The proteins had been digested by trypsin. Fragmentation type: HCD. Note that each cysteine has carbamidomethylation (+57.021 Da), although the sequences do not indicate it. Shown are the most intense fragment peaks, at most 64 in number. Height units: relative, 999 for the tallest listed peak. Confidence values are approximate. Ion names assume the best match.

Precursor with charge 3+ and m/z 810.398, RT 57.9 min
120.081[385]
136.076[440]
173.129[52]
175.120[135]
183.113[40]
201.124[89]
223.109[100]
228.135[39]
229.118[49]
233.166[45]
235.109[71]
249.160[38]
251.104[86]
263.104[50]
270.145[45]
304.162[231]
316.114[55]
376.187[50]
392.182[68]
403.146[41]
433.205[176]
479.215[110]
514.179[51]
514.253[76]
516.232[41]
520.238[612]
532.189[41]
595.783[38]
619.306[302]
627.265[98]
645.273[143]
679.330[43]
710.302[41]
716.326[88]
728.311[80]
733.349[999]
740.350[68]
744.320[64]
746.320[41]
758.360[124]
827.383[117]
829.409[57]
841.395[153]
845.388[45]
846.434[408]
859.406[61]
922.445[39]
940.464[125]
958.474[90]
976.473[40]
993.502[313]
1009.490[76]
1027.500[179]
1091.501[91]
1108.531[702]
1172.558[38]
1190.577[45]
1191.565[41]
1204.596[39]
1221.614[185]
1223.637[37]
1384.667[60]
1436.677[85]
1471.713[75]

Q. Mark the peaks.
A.
  175.120 y1
  304.162 y2
  433.205 y3
  520.238 y4
  619.306 y5
  733.349 y6
  846.434 y7
  993.502 y8
  1108.531 y9
  1221.614 y10
  1384.667 y11
  1471.713 y12
  201.124 b2
  516.232 b5
  645.273 b6
  758.360 b7
  859.406 b8
  958.474 b9
  1436.677 b13
  716.326 y6-NH3
  829.409 y7-NH3
  976.473 y8-NH3
  1091.501 y9-NH3
  1204.596 y10-NH3
  183.113 b2-H2O
  627.265 b6-H2O
  740.350 b7-H2O
  841.395 b8-H2O
  940.464 b9-H2O
  1027.500 b10-H2O
  173.129 a2
  223.109 int SY-CO
  228.135 int LN
  229.118 int ID
  235.109 int DF-CO
  251.104 int SY
  263.104 int DF
  316.114 int EGE
  376.187 int IDF
  392.182 int YID
  403.146 int SEGE
  479.215 int SYID
  120.081 F immonium
  136.076 Y immonium

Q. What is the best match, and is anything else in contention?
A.
1. ISEGEELTVSYIDFLNVSEER (0.99)

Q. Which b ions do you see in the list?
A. b2, b5, b6, b7, b8, b9 and b13.